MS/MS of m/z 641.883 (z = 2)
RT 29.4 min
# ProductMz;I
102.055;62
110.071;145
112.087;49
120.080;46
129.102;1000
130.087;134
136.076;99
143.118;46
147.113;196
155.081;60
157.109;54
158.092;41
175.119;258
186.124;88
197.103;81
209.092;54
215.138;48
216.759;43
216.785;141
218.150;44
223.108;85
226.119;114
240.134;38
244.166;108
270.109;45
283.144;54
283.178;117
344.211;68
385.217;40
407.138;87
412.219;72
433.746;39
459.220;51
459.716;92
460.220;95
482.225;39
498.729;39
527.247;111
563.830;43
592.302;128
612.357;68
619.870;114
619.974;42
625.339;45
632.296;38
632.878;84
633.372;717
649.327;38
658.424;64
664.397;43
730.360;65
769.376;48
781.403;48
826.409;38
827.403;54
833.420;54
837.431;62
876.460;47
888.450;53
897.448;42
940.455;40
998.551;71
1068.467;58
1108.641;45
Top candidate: RKGPGEGVLTLR (prob. 0.90)
Chemical formula: C55H99N19O16; Monoisotopic mass: 1281.7517 Da; Bond coverage: 4 of 11; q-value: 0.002; Precursor neutral mass: 1281.751 Da; Order not shown by the fragments: G3-E6, G7-L11
What each peak is: 102.055 is Imm-E, 112.087 is Imm-R-17, 157.109 is y1-18, 158.092 is y1-17, 175.119 is y1, 283.178 is internal-KGP, 563.830 is y11^2+, 625.339 is b6, 632.878 is precursor-18^2+, 633.372 is precursor-17^2+, 658.424 is y6, 998.551 is y10, 1108.641 is b11

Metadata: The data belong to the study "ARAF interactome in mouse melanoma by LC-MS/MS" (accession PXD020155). Species of origin: Mus musculus. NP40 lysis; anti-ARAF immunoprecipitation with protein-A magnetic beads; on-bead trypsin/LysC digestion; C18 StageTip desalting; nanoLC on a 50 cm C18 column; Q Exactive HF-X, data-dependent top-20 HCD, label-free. Conditions of this sample: strain: NRAS-mutated mouse melanoma cells; material: cultured melanoma cells; medium: HAM F-12 with 10% fetal bovine serum; extract: anti-ARAF immunoprecipitation, on-bead tryptic digest. The sample was digested using trypsin. The measurements used Q Exactive HF-X as the mass spectrometer and HCD for fragmentation.